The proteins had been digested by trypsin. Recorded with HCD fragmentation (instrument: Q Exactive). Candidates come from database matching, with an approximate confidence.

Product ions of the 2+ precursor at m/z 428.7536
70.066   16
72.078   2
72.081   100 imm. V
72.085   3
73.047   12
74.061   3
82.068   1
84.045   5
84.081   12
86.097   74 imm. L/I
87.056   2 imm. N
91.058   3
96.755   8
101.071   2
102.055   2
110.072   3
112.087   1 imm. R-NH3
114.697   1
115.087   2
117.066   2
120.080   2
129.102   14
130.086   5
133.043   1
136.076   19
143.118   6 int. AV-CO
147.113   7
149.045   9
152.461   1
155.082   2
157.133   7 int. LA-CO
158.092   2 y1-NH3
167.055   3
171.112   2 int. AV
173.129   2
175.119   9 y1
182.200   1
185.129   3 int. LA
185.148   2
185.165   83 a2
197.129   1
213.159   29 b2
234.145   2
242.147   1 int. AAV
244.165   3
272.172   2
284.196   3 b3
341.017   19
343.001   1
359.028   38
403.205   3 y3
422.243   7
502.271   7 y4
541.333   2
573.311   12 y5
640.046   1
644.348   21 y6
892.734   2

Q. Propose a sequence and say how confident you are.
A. VLAAVNNR
Reliability: good

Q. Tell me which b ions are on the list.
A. b2 and b3.

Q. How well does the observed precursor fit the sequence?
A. The calculated value is m/z 428.7536, and the resulting error is 0.0 ppm.

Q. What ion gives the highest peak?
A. The signal at m/z 72.081 corresponds to imm. V, namely the immonium ion of valine.